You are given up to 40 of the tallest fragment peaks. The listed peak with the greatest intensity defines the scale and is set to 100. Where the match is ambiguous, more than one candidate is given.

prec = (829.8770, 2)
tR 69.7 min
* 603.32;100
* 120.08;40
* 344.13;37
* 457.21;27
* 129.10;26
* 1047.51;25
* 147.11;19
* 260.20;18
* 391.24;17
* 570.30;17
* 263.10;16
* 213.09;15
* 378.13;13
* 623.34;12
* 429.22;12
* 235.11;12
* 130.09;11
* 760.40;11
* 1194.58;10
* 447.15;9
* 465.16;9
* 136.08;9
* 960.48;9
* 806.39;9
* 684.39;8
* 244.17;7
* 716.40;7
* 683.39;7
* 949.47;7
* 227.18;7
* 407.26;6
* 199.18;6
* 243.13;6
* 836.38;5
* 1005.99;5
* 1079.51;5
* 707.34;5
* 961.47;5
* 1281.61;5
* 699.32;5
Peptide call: FDDSFSEAHSEFLK
Chance of being right: 0.99
Modifications: none; Error: +8.1 ppm; Taxon: Homo sapiens; Observed mass: 1657.739 Da
Marked peaks:
* 603.32;100 "n/a"
* 120.08;40 "imm(F)"
* 344.13;37 "n/a"
* 457.21;27 "n/a"
* 129.10;26 "y1-H2O"
* 1047.51;25 "y9"
* 147.11;19 "y1"
* 260.20;18 "y2"
* 391.24;17 "n/a"
* 570.30;17 "n/a"
* 263.10;16 "b2"
* 213.09;15 "n/a"
* 378.13;13 "b3"
* 623.34;12 "y5"
* 429.22;12 "n/a"
* 235.11;12 "a2"
* 130.09;11 "y1-NH3"
* 760.40;11 "y6"
* 1194.58;10 "y10"
* 447.15;9 "b4-H2O"
* 465.16;9 "b4"
* 136.08;9 "n/a"
* 960.48;9 "y8"
* 806.39;9 "n/a"
* 684.39;8 "n/a"
* 244.17;7 "n/a"
* 716.40;7 "n/a"
* 683.39;7 "n/a"
* 949.47;7 "n/a"
* 227.18;7 "n/a"
* 407.26;6 "y3"
* 199.18;6 "n/a"
* 243.13;6 "n/a"
* 836.38;5 "n/a"
* 1005.99;5 "n/a"
* 1079.51;5 "n/a"
* 707.34;5 "n/a"
* 961.47;5 "n/a"
* 1281.61;5 "y11"
* 699.32;5 "n/a"

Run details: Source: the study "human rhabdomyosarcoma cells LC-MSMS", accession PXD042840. The sample was obtained from Homo sapiens. The sample: run type: blank. The peptides come from proteins digested with trypsin. Fragmentation: HCD; instrument: Q Exactive HF.